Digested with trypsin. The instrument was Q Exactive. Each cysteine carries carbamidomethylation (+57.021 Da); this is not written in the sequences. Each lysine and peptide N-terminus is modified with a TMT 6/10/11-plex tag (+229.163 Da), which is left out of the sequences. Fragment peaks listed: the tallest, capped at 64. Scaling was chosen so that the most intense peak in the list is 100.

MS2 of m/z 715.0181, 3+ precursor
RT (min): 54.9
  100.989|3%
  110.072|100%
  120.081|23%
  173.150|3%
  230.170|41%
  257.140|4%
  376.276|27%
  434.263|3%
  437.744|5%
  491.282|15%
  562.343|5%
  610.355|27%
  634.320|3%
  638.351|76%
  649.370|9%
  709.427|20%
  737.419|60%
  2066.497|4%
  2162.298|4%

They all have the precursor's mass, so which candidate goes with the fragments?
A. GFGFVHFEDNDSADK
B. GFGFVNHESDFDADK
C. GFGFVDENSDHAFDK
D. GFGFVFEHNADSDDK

Choice A (GFGFVHFEDNDSADK). b and y ions with a match: 8 for A, 6 for B, 5 for C and 5 for D.

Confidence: almost certain
Ions assigned: imm(H) 110.072, imm(F) 120.081, tag ion 230.170, y1 376.276, b2 434.263, b6(2+) 437.744, b3 491.282, y3 562.343, a4 610.355, b4 638.351, y4 649.370, a5 709.427, b5 737.419